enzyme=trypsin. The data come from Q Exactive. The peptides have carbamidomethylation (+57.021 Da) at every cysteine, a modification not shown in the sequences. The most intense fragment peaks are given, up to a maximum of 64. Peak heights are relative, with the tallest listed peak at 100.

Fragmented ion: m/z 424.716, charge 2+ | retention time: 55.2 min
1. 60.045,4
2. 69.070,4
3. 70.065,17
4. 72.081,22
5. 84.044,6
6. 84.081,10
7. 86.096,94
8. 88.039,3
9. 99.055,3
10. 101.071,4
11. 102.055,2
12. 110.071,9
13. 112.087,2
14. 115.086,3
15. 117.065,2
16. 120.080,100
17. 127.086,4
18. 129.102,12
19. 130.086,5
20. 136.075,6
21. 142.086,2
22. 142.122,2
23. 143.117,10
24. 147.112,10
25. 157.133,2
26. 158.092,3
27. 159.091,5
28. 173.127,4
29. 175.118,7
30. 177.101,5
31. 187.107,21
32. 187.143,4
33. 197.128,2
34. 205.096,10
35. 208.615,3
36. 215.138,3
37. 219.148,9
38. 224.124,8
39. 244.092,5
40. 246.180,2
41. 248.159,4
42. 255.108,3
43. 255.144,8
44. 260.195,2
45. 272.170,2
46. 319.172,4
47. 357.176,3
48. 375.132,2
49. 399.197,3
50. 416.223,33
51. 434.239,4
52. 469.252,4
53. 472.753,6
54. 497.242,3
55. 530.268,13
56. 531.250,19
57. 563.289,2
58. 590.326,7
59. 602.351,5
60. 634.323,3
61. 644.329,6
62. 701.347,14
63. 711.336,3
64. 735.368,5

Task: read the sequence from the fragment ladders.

The precursor appears at m/z 424.716 with charge 2+; its neutral mass is 847.417 Da.

We read the y series from the C-terminus, starting from water plus a proton (19.018):
y1 175.118: +156.100 = R
y2 272.170: +97.052 = P
y4 416.223: +144.053 = perhaps G + S (order unknown)
y5 531.250: +115.027 = D
y6 644.329: +113.079 = L/I
y7 701.347: +57.018 = G
From: last y ion; to: whole peptide (MH+); difference: 147.08 = F

Result: FGLD<144.053>PR, incomplete where a mass is shown. L = Leu or Ile.

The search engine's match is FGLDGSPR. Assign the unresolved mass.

144.053 Da is GS, whose residues add up to 144.053.
The peptide's calculated mass is 847.419 Da.

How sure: 0.99
Identified fragments: 60.045 immonium S; 70.065 immonium P; 86.096 immonium L/I; 88.039 immonium D; 112.087 immonium R-NH3; 120.080 immonium F; 158.092 y1-NH3; 175.118 y1; 177.101 a2; 205.096 b2; 208.615 y4++; 255.144 y2-NH3; 272.170 y2; 399.197 y4-NH3; 416.223 y4; 531.250 y5; 644.329 y6; 701.347 y7